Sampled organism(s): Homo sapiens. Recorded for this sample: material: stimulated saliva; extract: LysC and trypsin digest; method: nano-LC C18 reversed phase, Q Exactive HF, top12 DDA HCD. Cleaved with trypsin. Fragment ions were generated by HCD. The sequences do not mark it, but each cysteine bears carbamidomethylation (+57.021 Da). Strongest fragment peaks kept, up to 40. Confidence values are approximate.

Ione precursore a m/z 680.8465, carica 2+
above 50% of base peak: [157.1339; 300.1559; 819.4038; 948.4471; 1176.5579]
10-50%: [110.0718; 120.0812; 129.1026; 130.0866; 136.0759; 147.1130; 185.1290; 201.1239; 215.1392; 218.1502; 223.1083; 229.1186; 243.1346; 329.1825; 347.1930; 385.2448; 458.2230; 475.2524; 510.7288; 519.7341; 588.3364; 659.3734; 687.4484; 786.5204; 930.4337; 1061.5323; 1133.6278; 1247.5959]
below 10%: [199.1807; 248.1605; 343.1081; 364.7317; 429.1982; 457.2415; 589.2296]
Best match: LADLECALQQ(+0.98)AK (very high)
Modifications: deamidation on Q10
Formula: C57H97N15O21S
Monoisotopic mass: 1359.6704 Da
Share of listed intensity explained: 77%
Bond coverage: 11 of 11
From protein: Keratin, type II cuticular Hb4 (KRT84, Q9NSB2)
Location: 427-438
Protein's organism: Homo sapiens
Observed mass: 1359.678 Da
Residues whose order the peaks leave open: none
Peaks accounted for: y1 at 147.1130, y2 at 218.1502, y3 at 347.1930, y4 at 475.2524, y5 at 588.3364, y6 at 659.3734, y7 at 819.4038, y8 at 948.4471, y9 at 1061.5323, y10 at 1176.5579, y11 at 1247.5959, b2 at 185.1290, b3 at 300.1559, y1-18 at 129.1026, y1-17 at 130.0866, y2-17 at 201.1239, y3-18 at 329.1825, y4-18 at 457.2415, y4-17 at 458.2230, y8-18 at 930.4337, a2 at 157.1339, internal LE-28 at 215.1392, internal DL at 229.1186, internal LE at 243.1346, internal ADLE at 429.1982